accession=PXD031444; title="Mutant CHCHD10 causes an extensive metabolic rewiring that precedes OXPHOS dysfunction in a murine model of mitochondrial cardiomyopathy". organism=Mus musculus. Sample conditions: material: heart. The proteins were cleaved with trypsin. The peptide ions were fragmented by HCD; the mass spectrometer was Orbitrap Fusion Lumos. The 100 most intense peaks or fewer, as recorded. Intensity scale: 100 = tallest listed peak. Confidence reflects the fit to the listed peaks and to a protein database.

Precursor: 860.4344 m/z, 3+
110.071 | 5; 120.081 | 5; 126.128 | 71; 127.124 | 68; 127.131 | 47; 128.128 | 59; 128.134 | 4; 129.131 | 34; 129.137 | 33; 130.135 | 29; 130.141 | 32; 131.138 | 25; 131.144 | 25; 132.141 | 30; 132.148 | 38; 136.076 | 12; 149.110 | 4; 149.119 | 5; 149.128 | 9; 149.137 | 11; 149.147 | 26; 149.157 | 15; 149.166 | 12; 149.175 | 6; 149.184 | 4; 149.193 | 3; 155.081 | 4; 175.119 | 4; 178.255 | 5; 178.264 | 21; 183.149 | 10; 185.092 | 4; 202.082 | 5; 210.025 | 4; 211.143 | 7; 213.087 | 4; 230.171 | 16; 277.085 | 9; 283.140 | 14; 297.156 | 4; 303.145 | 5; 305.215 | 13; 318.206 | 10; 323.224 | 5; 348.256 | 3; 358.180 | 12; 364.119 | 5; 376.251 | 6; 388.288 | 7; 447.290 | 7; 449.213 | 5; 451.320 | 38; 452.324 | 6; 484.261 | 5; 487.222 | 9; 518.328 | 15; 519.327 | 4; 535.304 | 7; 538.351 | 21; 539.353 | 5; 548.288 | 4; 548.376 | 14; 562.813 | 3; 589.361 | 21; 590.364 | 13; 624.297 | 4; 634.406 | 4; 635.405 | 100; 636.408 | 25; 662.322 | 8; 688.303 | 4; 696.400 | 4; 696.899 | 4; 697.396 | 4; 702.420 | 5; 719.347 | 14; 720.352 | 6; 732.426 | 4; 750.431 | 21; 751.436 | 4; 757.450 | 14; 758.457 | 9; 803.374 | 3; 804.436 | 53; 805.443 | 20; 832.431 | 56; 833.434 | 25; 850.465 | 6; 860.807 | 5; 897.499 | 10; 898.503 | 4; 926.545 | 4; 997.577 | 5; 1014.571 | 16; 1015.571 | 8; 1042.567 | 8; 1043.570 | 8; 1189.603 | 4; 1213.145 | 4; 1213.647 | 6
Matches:
- YREVNGLPIM[+15.9949]ESNYFDPSK[+304.2071] (high, 98%)
Error: +4.5 ppm | Observed mass: 2578.281 Da
Peak labels: y3 635.405, reporter ion 126.128, reporter ion 127.124, reporter ion 128.128, b7 832.431, a7 804.436, reporter ion 127.131, y1 451.320, reporter ion 132.148, reporter ion 129.131, reporter ion 129.137, reporter ion 130.141, reporter ion 132.141, reporter ion 130.135, y3 iso1 636.408, reporter ion 131.138, reporter ion 131.144, b7 iso1 833.434, y4 750.431, y2 538.351, a7 iso1 805.443, a9 1014.571, b6 719.347, intact tag 305.215, imm(Y) 136.076, int PIM[+15.9949] 358.180, y3^2 318.206, y5 897.499, int PIM[+15.9949]E 487.222, b9 1042.567, b9 iso1 1043.570, a9 iso1 1015.571, b5 662.322, b6 iso1 720.352, y1 iso1 452.324, imm(F) 120.081, b2-17 303.145, int M[+15.9949]ES 364.119, y2 iso1 539.353, b3 449.213, y5 iso1 898.503, b10 1189.603, y4 iso1 751.436, reporter ion 128.134, y4-18 732.426